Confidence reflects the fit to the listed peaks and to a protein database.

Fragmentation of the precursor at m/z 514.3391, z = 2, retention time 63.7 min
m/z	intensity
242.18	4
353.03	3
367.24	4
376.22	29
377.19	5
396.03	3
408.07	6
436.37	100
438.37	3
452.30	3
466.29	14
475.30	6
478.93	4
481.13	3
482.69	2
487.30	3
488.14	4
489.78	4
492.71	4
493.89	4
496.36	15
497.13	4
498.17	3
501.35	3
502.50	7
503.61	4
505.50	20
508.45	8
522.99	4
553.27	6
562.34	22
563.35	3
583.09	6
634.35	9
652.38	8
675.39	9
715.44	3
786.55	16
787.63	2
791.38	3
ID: GVPVISVK[TMT6plex]
P(correct): 0.99
Modifications: a TMT 6/10/11-plex tag on K8 | Precursor mass error: -0.4 ppm | Matched intensity: 64% | Bond coverage: 5 of 7 | From protein: Scaffold attachment factor B1 (SAFB, Q15424) | Position in protein: 571-578
Assigned peaks:
y1	376.22
y1 isotope	377.19
y6^2+	436.37
b5	466.29
y2	475.30
p-H2O^2+	505.50
b6	553.27
y3	562.34
y3 isotope	563.35
b7-H2O	634.35
b7	652.38
y4	675.39

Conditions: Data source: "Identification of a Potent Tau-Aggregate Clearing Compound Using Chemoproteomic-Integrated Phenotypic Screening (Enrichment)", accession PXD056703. Organism: Homo sapiens. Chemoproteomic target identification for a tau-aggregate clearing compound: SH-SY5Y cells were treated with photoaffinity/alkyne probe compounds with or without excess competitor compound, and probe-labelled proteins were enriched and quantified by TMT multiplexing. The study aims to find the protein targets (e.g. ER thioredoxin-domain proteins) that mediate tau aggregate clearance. Digestion was done with trypsin. Instrument: Orbitrap Fusion Lumos; fragmentation: CID. The fragment scans are low resolution (about ±0.5 m/z).